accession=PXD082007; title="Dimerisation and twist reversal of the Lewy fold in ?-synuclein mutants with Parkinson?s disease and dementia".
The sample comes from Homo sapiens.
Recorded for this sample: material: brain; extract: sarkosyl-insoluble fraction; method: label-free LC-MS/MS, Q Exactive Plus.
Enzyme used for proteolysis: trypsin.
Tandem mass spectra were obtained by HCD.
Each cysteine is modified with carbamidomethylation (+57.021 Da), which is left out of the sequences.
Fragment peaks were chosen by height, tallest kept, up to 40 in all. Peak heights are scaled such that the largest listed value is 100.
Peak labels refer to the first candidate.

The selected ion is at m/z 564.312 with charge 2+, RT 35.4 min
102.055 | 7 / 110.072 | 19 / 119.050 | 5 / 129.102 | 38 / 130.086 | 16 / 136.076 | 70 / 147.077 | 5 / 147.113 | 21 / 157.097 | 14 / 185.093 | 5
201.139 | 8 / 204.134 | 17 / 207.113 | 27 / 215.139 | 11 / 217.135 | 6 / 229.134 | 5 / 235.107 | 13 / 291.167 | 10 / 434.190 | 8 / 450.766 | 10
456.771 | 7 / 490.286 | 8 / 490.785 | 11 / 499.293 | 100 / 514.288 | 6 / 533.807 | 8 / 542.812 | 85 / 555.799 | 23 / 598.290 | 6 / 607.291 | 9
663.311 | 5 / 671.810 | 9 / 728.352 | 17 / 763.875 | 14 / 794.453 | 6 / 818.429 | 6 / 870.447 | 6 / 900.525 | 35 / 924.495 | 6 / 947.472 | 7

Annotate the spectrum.
147.113,y1
204.134,y2
291.167,y3
900.525,y9
450.766,y9^2
499.293,y10^2
924.495,b9
129.102,y1-18
130.086,y1-17
490.286,y10-18^2
555.799,prec-17^2

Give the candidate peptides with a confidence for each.
* (carb)-SPPVRGSLSGK - 90%

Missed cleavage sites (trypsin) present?
1 skipped, after R5.

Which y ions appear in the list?
y1, y2, y3, y9 and y10.